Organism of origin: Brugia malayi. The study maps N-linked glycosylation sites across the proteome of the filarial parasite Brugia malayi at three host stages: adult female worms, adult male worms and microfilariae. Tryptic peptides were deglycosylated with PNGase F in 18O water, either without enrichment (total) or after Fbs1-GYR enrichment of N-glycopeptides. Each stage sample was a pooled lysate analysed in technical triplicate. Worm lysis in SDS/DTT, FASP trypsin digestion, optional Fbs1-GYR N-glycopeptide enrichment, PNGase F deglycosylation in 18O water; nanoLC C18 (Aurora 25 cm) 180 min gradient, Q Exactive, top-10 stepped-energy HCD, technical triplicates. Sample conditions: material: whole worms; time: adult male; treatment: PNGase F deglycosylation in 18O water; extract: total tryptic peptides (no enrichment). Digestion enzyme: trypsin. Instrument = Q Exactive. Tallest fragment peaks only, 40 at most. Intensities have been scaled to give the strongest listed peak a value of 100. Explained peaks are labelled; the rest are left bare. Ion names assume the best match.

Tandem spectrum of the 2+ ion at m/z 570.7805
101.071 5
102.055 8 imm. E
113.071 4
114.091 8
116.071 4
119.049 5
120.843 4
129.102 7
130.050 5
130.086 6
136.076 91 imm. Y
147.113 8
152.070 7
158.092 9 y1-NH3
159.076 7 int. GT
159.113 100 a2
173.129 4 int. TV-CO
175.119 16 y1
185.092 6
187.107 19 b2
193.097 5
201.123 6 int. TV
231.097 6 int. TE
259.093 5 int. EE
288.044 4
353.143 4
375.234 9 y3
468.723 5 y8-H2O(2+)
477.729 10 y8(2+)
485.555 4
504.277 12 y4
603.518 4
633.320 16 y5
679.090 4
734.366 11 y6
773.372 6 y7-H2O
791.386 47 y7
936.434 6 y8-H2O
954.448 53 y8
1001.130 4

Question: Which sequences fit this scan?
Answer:
- SVYGTEETVR, 0.99

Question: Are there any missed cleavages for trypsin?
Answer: Zero.

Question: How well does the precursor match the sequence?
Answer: The m/z calculates to 570.7802, so the error is +0.5 ppm.

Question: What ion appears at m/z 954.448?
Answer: m/z 954.448 is due to y8, that is, the last 8 residues (YGTEETVR), charge 1+.

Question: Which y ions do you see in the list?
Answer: y1, y3, y4, y5, y6, y7 and y8.